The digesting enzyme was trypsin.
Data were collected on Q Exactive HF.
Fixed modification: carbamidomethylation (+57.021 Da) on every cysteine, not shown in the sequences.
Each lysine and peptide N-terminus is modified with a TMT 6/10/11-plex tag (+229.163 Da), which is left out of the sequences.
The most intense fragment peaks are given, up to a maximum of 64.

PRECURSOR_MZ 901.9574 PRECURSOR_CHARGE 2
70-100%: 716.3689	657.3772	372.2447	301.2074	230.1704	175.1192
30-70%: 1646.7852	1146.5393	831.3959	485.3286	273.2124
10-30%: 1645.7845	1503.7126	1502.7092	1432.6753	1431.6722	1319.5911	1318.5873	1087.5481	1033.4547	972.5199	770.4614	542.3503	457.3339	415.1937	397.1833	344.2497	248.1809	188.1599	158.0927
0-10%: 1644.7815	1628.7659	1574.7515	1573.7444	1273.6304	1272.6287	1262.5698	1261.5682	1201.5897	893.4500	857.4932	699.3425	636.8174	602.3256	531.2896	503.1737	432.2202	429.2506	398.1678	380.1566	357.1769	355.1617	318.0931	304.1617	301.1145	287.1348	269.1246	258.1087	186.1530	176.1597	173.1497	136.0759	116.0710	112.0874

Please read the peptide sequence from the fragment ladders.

Neutral precursor mass: 1801.900 Da, from m/z 901.9574 at charge 2+.

y series, reading in from the C-terminus, initial value water plus a proton (19.018):
y1 175.1192: +156.1014 = R
y2 304.1617: +129.0425 = E
y3 432.2202: +128.0585 = Q
y4 531.2896: +99.0694 = V
y5 602.3256: +71.0360 = A
y6 716.3689: +114.0433 = N
y7 831.3959: +115.0270 = D
y9 1033.4547: +202.0588 = a mass that would fit A + M, or D + S
y10 1146.5393: +113.0846 = L/I
y11 1261.5682: +115.0289 = D
y12 1318.5873: +57.0191 = G
y13 1431.6722: +113.0849 = L/I
y14 1502.7092: +71.0370 = A
The whole peptide (MH+) lies 300.20 above the last y ion, matching A with the terminal +229.16

b-ion series, N-terminus onward, starting at 1.007 (a proton):
b1 301.2074: +300.2001 = A with the terminal +229.16
b2 372.2447: +71.0373 = A
b3 485.3286: +113.0839 = L/I
b4 542.3503: +57.0217 = G
b5 657.3772: +115.0269 = D
b6 770.4614: +113.0842 = L/I
b7 857.4932: +87.0318 = S
b8 972.5199: +115.0267 = D
b9 1087.5481: +115.0282 = D
b10 1201.5897: +114.0416 = N
b11 1272.6287: +71.0390 = A

AAIGDISDDNAVQER, calculated mass 1801.901 Da, is the peptide that was matched. The steps do not tell L from I, so the letters chosen there are not shown by the ladders.

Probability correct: 99%
Fragment matches: y1 175.1192 | y2 304.1617 | y3 432.2202 | y4 531.2896 | y5 602.3256 | y6 716.3689 | y7 831.3959 | y9 1033.4547 | y10 1146.5393 | y11 1261.5682 | y12 1318.5873 | y13 1431.6722 | y14 1502.7092 | b1 301.2074 | b2 372.2447 | b3 485.3286 | b4 542.3503 | b5 657.3772 | b6 770.4614 | b7 857.4932 | b8 972.5199 | b9 1087.5481 | b10 1201.5897 | b11 1272.6287 | y1-NH3 158.0927 | y2-NH3 287.1348 | y3-NH3 415.1937 | y6-NH3 699.3425 | a1 273.2124 | a2 344.2497 | a3 457.3339 | parent-NH3²⁺ 893.4500 | int QE 258.1087 | int DNA 301.1145 | int SDD 318.0931 | int VQE 357.1769 | imm(R-NH3) 112.0874 | whole tag 230.1704 | y11 13C 1262.5698 | b11 13C 1273.6304 | y12 13C 1319.5911 | y13 13C 1432.6753 | y14 13C 1503.7126